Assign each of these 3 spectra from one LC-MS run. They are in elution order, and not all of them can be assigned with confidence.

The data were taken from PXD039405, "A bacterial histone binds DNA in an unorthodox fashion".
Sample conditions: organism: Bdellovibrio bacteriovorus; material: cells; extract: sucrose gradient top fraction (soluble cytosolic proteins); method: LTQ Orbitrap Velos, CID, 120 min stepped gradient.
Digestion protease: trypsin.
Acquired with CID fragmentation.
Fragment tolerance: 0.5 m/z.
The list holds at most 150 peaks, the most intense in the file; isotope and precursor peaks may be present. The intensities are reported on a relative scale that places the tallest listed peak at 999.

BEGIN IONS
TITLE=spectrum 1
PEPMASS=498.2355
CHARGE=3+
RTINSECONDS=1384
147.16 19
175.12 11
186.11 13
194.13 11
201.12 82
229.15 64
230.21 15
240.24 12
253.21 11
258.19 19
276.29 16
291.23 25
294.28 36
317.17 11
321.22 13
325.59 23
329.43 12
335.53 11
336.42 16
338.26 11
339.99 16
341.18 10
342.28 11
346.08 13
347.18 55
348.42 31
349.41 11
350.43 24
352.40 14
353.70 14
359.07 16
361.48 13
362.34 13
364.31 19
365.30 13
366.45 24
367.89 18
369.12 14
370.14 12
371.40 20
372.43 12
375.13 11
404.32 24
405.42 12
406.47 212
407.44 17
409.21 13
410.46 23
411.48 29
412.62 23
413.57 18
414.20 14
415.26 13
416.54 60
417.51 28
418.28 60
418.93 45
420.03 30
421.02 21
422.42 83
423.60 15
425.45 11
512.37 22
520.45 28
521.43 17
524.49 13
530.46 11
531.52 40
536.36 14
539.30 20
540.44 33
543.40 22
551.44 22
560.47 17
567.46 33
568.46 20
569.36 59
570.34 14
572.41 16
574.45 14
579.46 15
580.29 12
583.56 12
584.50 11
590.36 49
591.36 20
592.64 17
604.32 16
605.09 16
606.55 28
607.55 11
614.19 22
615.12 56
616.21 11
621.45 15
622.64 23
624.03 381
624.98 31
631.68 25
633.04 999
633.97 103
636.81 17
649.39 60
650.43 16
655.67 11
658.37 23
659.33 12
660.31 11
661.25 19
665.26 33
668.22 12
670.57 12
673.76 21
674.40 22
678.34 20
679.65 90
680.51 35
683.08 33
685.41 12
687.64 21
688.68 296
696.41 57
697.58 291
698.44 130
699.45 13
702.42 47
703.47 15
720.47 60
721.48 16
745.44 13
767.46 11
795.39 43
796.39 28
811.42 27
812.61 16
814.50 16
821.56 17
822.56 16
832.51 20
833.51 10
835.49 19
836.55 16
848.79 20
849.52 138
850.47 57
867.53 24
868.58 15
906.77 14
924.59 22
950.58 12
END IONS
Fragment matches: no assignments
Peptide call: not identified

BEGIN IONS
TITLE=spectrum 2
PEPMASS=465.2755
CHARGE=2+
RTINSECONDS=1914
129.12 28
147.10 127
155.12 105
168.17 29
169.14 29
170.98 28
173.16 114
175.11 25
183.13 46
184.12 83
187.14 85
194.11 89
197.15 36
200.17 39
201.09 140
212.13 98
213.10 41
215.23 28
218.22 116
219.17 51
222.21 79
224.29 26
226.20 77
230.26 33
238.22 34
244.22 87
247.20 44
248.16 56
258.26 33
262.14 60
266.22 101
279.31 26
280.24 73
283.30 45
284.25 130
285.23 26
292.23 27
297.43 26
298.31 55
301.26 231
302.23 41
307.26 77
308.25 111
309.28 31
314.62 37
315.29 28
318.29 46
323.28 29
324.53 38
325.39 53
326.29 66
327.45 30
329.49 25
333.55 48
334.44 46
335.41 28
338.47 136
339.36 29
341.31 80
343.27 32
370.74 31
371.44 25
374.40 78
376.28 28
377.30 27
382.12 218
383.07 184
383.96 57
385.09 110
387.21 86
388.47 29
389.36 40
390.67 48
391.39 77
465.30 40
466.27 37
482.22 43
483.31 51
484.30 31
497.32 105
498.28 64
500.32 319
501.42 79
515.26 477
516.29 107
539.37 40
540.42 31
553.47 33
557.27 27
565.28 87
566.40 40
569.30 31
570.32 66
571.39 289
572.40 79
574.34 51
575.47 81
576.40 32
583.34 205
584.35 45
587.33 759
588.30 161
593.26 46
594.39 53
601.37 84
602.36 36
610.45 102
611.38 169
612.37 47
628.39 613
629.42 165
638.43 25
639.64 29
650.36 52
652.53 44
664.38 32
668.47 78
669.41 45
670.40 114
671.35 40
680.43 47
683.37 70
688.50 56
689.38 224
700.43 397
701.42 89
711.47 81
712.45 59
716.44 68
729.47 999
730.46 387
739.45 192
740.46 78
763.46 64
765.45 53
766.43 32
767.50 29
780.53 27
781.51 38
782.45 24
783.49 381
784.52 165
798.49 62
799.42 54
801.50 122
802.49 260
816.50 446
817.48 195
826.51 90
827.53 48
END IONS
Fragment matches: y1+ 147.10 | y2+ 262.14 | y4+ 515.26 | y5+ 628.39 | y6+ 729.47 | y7+ 816.50 | b2+ 201.09 | b5+ 571.39 | b6+ 668.47 | b7+ 783.49 | y4-H2O+ 497.32 | y5-H2O+ 610.45 | y5-NH3+ 611.38 | y6-H2O+ 711.47 | y7-H2O+ 798.49 | b2-H2O+ 183.13 | b3-H2O+ 284.25 | b7-H2O+ 765.45 | a2+ 173.16 | y4+ iso1 516.29 | b5+ iso1 572.40 | y5-NH3+ iso1 612.37 | y5+ iso1 629.42 | y6+ iso1 730.46 | b7+ iso1 784.52 | y7+ iso1 817.48
Peptide call: LSTIRPDK (confidence 98%)
Theoretical neutral mass: 928.5342 Da; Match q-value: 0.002

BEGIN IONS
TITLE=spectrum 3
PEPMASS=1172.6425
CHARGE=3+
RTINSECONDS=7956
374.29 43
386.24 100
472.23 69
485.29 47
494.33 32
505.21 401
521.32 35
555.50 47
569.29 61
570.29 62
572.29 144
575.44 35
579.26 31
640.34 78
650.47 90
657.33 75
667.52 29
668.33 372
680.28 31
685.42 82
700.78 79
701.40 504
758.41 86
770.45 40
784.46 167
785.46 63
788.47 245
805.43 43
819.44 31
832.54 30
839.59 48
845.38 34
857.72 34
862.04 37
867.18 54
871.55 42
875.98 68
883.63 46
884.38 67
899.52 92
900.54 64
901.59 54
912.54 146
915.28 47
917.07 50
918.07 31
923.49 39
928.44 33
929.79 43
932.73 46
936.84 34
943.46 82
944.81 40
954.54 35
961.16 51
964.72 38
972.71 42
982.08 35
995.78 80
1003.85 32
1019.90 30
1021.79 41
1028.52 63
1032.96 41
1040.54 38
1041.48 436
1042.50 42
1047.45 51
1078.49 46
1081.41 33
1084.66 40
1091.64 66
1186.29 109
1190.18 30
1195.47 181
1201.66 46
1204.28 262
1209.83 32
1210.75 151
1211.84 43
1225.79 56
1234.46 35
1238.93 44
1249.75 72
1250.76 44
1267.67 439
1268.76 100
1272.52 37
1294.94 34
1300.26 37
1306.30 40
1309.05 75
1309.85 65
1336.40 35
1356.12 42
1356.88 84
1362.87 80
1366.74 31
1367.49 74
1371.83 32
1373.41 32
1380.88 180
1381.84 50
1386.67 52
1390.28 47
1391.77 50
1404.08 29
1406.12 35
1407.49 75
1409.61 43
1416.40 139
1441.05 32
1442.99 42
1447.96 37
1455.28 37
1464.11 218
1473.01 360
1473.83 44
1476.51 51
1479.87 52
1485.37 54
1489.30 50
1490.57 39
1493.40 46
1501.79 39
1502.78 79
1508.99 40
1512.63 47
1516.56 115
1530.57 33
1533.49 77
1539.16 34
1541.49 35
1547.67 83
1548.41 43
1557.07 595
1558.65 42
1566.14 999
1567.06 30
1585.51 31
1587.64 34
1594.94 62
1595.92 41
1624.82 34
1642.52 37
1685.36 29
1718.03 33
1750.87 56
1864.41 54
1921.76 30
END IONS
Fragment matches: no assignments
Peptide call: no confident match